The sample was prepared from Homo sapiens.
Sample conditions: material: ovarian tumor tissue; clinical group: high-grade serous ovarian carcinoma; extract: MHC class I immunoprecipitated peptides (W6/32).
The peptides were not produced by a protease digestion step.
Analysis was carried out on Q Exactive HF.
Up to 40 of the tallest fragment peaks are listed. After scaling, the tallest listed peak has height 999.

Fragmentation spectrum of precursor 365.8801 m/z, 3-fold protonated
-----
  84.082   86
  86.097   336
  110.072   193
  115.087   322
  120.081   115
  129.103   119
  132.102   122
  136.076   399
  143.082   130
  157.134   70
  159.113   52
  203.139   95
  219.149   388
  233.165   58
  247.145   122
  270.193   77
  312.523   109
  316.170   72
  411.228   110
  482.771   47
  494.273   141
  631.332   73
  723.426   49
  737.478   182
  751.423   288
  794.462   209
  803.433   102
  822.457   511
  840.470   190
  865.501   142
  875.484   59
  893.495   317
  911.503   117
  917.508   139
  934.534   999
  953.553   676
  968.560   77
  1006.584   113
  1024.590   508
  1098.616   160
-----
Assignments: 132.102 = y1 +L | 203.139 = y2 +A | 737.478 = y6 | 953.553 = y8 +SE | 1024.590 = y9 +A | 143.082 = b2 +AA | 893.495 = b8 | 482.771 = b9^2 +A | 1006.584 = y9-18 | 875.484 = b8-18 | 115.087 = a2 | 865.501 = a8 | 84.082 = imm. K-17 | 86.097 = imm. L/I | 110.072 = imm. H
Proposed sequence: AASEKRLHAL (prob. 99%)
PTMs: none; Chemical formula: C47H82N16O14; Calculated monoisotopic mass: 1094.6196 Da; Mass error: -1.1 ppm; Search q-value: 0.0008; Protein: E3 ubiquitin-protein ligase TM129 (TMEM129, A0AVI4); Taxon: Homo sapiens; Observed mass: 1094.618 Da